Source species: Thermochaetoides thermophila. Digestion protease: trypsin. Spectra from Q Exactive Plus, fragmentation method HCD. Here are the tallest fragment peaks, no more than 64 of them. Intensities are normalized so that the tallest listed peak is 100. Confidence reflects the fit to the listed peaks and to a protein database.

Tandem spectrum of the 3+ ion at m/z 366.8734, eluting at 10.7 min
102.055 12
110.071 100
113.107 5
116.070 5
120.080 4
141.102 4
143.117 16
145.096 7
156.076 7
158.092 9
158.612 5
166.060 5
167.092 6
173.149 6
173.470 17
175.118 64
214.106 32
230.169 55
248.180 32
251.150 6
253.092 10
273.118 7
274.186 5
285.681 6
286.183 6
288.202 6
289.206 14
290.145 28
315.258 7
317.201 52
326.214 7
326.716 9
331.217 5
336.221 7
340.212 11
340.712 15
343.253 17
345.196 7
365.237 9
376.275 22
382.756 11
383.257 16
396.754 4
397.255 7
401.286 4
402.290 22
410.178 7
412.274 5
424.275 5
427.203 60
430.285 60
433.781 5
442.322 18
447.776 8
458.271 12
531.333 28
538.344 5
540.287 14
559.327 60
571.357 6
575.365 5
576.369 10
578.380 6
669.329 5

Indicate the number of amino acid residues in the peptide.
Residues: 7.

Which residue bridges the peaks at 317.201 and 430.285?
The spacing comes out at 113.084. That corresponds to leucine or isoleucine (L/I), residue mass 113.084.

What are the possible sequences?
[TMT6plex]-SLEIHDR - 99%

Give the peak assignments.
[(102.055, "imm E"), (110.071, "imm H"), (158.092, "y1-NH3"), (175.118, "y1"), (214.106, "y3^2+"), (230.169, "intact tag"), (251.150, "internal IH"), (253.092, "internal HD"), (273.118, "y2-NH3"), (289.206, "a1"), (290.145, "y2"), (317.201, "b1"), (402.290, "a2"), (410.178, "y3-NH3"), (412.274, "b2-H2O"), (427.203, "y3"), (430.285, "b2"), (531.333, "a3"), (540.287, "y4"), (559.327, "b3"), (669.329, "y5")]

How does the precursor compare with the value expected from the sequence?
By calculation the m/z is 366.8750, which means an error of -4.4 ppm.

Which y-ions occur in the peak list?
y1, y2, y3, y4 and y5.